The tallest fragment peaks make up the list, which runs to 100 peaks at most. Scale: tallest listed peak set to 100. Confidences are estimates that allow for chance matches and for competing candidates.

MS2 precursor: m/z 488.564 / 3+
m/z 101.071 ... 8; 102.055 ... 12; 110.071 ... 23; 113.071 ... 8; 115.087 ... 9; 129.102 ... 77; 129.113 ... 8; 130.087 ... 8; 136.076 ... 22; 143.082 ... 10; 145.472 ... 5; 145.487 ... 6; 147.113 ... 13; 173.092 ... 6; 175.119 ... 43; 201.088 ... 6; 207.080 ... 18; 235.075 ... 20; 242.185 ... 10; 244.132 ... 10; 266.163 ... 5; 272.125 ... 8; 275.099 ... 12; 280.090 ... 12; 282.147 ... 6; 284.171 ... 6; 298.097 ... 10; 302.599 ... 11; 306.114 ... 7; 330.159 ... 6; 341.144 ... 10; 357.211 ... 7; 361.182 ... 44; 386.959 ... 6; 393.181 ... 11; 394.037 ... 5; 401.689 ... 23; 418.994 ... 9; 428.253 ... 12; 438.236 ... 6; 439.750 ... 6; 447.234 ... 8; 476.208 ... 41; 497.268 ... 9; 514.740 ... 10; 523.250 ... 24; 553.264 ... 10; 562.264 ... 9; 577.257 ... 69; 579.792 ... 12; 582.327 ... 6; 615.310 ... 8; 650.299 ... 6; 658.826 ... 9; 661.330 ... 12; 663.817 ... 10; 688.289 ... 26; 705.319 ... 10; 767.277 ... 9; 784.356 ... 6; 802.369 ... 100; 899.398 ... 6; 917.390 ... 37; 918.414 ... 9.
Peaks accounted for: y1+ +R at 175.119 | y3+ +AD at 361.182 | y4+ +D at 476.208 | y5+ +T at 577.257 | y6+ +Q at 705.319 | y7+ +P at 802.369 | y7++ at 401.689 | y8+ +D at 917.390 | y9++ +K at 523.250 | y10++ +L at 579.792 | y11++ +A at 615.310 | y12++ +S at 658.826 | b2+ +M(ox)S at 235.075 | b3+ +A at 306.114 | y6-NH3+ at 688.289 | y7-H2O+ at 784.356 | y9-NH3++ at 514.740 | a2+ at 207.080 | int LK at 242.185 | int KD at 244.132 | int DPQ at 341.144 | int LKD at 357.211 | int ALKD at 428.253 | imm(Q) at 101.071 | imm(R) at 129.113
Leading candidate: M(ox)SALKDPQTDADR [0.99]
Modifications: oxidation on M1; Monoisotopic mass: 1462.6722 Da; Backbone bonds with an ion: 11 of 12; Organism: Saccharomyces cerevisiae; Precursor neutral mass: 1462.670 Da; Cleavage: one end was not made by the enzyme; Residues the ladder does not order: A11-D12

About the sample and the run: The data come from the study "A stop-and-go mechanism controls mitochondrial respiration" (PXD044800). Sample from Saccharomyces cerevisiae. Sample details: material: mitochondria. The sample was digested using trypsin. The instrument used was Orbitrap Exploris 480.